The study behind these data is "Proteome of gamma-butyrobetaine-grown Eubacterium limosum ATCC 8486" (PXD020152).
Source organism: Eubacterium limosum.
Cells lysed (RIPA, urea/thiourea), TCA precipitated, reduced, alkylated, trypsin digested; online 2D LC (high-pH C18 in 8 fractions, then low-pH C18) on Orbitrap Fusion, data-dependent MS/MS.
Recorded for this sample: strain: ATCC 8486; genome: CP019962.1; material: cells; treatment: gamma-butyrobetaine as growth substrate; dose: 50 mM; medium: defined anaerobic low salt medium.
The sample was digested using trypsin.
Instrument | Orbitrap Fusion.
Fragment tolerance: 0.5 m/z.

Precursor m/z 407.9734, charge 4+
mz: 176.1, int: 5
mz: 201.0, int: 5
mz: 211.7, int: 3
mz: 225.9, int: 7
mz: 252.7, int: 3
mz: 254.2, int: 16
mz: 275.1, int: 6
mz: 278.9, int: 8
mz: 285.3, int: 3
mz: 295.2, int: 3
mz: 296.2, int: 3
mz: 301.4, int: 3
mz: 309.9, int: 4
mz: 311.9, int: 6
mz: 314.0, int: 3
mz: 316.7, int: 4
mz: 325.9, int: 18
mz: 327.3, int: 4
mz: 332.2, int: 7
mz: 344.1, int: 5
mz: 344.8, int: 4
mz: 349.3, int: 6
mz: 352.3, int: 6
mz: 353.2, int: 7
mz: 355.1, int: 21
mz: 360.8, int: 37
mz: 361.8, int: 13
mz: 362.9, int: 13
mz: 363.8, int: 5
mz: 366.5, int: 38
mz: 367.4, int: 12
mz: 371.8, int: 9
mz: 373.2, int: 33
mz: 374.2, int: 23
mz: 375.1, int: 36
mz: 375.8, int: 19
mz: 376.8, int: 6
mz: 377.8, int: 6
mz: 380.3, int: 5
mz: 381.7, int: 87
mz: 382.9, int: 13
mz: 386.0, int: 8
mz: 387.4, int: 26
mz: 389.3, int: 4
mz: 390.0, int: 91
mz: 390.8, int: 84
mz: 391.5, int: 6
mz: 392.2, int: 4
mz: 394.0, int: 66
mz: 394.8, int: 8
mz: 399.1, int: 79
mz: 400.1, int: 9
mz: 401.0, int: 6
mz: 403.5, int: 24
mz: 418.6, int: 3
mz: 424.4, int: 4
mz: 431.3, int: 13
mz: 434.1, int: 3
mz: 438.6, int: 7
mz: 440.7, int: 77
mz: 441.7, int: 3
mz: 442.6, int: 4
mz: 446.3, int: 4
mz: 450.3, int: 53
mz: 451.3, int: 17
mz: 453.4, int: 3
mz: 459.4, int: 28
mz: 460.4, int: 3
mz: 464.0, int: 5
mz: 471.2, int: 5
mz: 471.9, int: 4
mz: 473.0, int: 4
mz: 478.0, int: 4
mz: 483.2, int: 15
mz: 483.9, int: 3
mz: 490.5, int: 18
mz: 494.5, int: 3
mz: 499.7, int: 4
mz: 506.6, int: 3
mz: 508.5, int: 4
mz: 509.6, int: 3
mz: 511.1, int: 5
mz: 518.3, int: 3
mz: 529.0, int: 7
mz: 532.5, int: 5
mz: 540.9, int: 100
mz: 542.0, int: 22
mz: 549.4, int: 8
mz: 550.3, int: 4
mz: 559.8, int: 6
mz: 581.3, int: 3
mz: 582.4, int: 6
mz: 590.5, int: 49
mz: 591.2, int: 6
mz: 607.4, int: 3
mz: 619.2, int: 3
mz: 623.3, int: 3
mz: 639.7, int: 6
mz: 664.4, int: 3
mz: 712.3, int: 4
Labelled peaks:
- 490.5: y9^2
- 540.9: y10^2
- 590.5: y11^2
- 394.0: y11^3
- 459.4: y13^3
- 254.2: b2
- 450.3: b4
- 549.4: b5
- 325.9: b6^2
- 375.1: y7^2 or b7^2
- 440.7: y8^2 or b8^2
- 403.5: prec-18^4
- 451.3: b4+i
Matches: {"RPPVVTVMGHVDHGK": "highly likely"}
PTMs: none
Mass error: +1.7 ppm
Share of listed intensity explained: 35%
Cleavages seen: 4 of 14
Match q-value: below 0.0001
Source protein: Translation initiation factor IF-2 (infB, A0ABT5UM31)
Protein positions: 308-322